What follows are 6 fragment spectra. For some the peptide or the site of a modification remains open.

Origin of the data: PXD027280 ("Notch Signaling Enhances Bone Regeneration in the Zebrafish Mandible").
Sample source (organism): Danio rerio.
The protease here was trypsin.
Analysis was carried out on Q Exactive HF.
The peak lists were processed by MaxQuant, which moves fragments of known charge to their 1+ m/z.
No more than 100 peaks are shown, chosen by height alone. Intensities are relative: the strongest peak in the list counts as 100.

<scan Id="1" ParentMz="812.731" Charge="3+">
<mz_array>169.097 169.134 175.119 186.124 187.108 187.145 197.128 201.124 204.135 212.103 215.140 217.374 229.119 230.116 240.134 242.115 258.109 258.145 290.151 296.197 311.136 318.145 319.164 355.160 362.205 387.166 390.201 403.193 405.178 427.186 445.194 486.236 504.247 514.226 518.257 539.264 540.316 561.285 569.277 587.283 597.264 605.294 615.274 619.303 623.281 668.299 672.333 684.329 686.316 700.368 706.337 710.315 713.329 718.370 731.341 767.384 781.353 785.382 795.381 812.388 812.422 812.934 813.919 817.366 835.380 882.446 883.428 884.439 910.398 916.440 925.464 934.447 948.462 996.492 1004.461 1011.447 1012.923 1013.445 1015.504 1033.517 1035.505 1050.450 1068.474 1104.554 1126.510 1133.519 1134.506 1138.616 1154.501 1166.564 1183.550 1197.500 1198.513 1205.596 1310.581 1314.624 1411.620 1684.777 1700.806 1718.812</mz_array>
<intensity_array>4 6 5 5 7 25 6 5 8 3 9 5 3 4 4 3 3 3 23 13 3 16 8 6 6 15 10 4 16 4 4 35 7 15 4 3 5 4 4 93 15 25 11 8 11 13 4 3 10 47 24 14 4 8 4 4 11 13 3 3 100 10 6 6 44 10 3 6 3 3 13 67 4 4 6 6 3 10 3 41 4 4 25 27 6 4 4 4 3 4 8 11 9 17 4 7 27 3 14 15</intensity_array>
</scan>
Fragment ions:
* 587.283 = b(5)-18
* 934.447 = y(9)
* 700.368 = b(6)-18
* 835.380 = y(8)
* 1033.517 = y(10)
* 486.236 = b(4)-18
* 1104.554 = y(11)
* 605.294 = b(5)
* 187.145 = TL-28 internal
* 706.337 = y(7)
* 290.151 = a(2)
* 1205.596 = y(12)
* 318.145 = b(2)
* 405.178 = b(3)
* 514.226 = PGSSGQ internal
* 1718.812 = y(18)
* 387.166 = b(3)-18
* 1700.806 = y(18)-18
* 390.201 = y(4)
* 215.140 = TL internal
* 204.135 = y(2)
* 319.164 = y(3)
* 619.303 = y(6)
* 504.247 = b(4)
* 187.108 = y(2)-17
* 1314.624 = b(13)-18
* 817.366 = y(8)-18
* 197.128 = TL-18 internal
* 201.124 = VT internal
* 186.124 = y(2)-18
* 518.257 = y(5)
* 230.116 = QT internal
* 212.103 = QT-18 internal
* 229.119 = VE internal
* 242.115 = PGS internal
* 1015.504 = y(10)-18
Peptide: (cam)-PYSVTLPGSSGQTAVVESTQADGK - leaning
Observed mass: 2435.171 Da

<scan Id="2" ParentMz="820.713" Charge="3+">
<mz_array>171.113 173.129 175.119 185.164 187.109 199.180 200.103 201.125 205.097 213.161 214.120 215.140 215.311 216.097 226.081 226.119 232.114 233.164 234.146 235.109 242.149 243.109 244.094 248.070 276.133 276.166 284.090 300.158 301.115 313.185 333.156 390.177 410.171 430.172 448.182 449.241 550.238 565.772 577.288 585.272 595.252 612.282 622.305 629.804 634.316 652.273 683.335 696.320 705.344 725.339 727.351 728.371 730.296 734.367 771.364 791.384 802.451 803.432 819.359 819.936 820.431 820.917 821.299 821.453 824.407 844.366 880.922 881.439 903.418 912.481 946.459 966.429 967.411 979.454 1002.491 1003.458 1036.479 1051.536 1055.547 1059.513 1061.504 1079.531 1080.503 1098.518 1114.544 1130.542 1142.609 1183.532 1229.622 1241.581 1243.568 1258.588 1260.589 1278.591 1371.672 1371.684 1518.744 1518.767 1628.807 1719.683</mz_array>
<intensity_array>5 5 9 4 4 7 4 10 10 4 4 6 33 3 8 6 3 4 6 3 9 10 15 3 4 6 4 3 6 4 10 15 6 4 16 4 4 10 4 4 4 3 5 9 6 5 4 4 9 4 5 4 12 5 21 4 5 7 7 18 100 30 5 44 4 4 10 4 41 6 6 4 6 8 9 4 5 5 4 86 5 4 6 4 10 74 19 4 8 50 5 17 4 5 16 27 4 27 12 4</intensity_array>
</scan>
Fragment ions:
* 448.182 = b(4)
* 333.156 = b(3)
* 205.097 = b(2)
* 634.316 = y(6)
* 234.146 = y(2)
* 1278.591 = b(11)-18
* 449.241 = y(4)
* 430.172 = b(4)-18
* 577.288 = y(5)
* 595.252 = b(5)
Peptide: FGQDFNQFLQAGVDM(cam)AGQSQSK - doubtful
Observed mass: 2459.117 Da

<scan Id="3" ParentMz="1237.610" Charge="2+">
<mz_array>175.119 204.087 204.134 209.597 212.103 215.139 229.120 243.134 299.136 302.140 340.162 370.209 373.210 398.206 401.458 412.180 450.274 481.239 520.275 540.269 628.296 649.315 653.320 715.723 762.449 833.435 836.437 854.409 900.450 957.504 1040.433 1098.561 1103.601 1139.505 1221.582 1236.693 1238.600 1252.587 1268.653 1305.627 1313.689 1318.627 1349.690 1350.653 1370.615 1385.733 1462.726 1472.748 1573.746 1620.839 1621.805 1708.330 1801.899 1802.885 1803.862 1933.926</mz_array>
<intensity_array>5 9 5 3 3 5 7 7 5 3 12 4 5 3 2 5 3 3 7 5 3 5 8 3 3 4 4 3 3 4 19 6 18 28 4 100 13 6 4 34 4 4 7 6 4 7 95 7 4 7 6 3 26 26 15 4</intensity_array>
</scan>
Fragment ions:
* 1462.726 = y(14)
* 1139.505 = y(11)
* 1801.899 = y(17)
* 1040.433 = y(10)
* 340.162 = PNQ internal
* 243.134 = b(2)
* 520.275 = y(6)
* 229.120 = ID internal
* 1252.587 = y(12)
* 649.315 = y(7)
* 540.269 = b(5)-18
* 215.139 = a(2)
* 299.136 = SNP internal
* 1573.746 = y(15)-17
* 212.103 = NP internal
Peptide: EIIDSNPNQPLIVMEMESGASAK as its M+1 isotope - fairly confident
PTMs: none; Chemical formula: C104H173N27O38S2; Calculated monoisotopic mass: 2472.1876 Da; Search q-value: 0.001; Observed mass: 2473.205 Da (M+1 peak)

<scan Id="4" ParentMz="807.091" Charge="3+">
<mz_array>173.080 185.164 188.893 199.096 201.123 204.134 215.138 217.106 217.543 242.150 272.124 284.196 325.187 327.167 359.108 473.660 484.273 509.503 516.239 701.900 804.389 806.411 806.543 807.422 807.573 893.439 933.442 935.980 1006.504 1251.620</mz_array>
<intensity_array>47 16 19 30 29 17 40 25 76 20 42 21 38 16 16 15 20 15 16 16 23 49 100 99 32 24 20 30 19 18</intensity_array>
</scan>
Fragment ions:
* 272.124 = b(3)
* 893.439 = y(7)
* 804.389 = y(14)(2+)
* 284.196 = AVL internal
* 242.150 = AAV internal
* 484.273 = b(5)
* 1006.504 = y(8)
* 1251.620 = y(11)
* 516.239 = y(4)
Peptide: EAAVLTLIQDISSALTYLHGM(ox)R as its M+1 isotope - leaning; alternatively EAAVLTLIQ(deam)DISSALTYLHGM(ox)R - doubtful
The 1 Da shift has two readings: isotope or deamidation.
Observed mass: 2418.251 Da (M+1 peak)

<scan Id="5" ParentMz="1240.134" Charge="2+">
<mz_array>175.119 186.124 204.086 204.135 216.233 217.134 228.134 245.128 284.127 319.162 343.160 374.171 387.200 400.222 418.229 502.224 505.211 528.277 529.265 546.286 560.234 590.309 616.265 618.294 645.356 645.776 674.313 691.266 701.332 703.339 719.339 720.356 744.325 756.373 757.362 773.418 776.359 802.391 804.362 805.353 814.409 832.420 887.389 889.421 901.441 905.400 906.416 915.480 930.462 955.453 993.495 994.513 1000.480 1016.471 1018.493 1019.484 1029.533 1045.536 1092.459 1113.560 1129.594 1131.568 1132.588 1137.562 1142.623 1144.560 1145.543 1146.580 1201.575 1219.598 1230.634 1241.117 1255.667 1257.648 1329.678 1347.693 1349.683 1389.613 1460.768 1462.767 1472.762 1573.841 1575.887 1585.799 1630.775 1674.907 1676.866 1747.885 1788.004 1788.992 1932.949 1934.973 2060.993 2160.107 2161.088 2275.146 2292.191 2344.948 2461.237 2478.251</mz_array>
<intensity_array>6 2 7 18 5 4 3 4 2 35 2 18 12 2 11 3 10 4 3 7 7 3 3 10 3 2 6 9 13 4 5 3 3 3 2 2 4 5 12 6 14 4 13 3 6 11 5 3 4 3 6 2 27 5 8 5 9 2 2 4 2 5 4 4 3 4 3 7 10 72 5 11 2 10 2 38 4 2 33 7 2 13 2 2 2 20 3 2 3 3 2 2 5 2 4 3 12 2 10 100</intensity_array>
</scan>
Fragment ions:
* 2478.251 = prec
* 1219.598 = y(11)
* 1347.693 = y(12)
* 319.162 = y(3)
* 1460.768 = y(13)
* 1000.480 = b(9)-18
* 1674.907 = y(15)
* 204.135 = y(2)
* 374.171 = EPF internal
* 887.389 = b(8)-18
* 1573.841 = y(14)
* 804.362 = b(7)
* 2292.191 = y(20)
* 418.229 = y(4)
* 905.400 = b(8)
* 1201.575 = y(11)-18
* 618.294 = PFEML internal
* 505.211 = PFEM internal
* 691.266 = b(6)
* 1018.493 = b(9)
* 560.234 = b(5)
* 546.286 = y(5)
* 1146.580 = y(20)(2+)
* 993.495 = y(9)
* 674.313 = PEGYQV internal
* 1230.634 = prec-18(2+)
* 719.339 = PFEMLT internal
* 1131.568 = b(10)
* 245.128 = PF internal
* 776.359 = a(7)
* 217.134 = PF-28 internal
* 1113.560 = b(10)-18
* 1788.992 = y(16) isotope
* 529.265 = y(5)-17
* 228.134 = QV internal
* 1788.004 = y(16)
* 645.356 = y(6)
* 2275.146 = b(20)
* 400.222 = y(4)-18
* 2160.107 = b(19)
* 186.124 = y(2)-18
* 773.418 = y(7)
* 343.160 = QVN(deam) internal
* 284.127 = b(3)
* 1329.678 = y(12)-18
* 1932.949 = b(17)
Peptide: GEPFEMLTIIKPEGYQVQVN(deam)GK as its M+1 isotope - fairly confident
PTMs: deamidation on N20; Chemical formula: C112H176N26O35S; Calculated monoisotopic mass: 2477.2512 Da; Observed mass: 2478.253 Da (M+1 peak)

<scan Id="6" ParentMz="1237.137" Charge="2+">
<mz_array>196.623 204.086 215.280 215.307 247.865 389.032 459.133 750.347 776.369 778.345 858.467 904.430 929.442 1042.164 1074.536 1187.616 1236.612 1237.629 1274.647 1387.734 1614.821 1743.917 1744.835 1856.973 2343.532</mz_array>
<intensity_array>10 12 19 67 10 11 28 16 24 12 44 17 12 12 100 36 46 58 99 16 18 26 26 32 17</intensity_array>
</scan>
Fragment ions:
* 1074.536 = y(10)
* 1274.647 = y(12)
* 1187.616 = y(11)
* 1856.973 = y(17)
* 1743.917 = y(16)
* 776.369 = y(7)
* 904.430 = y(8)
* 1387.734 = y(13)
Peptide: GTPTGAMIENLLSLGLQGESLENK as its M+1 isotope - fairly confident
PTMs: none; Chemical formula: C105H178N28O38S; Calculated monoisotopic mass: 2471.2578 Da; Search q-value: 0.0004; Observed mass: 2472.259 Da (M+1 peak)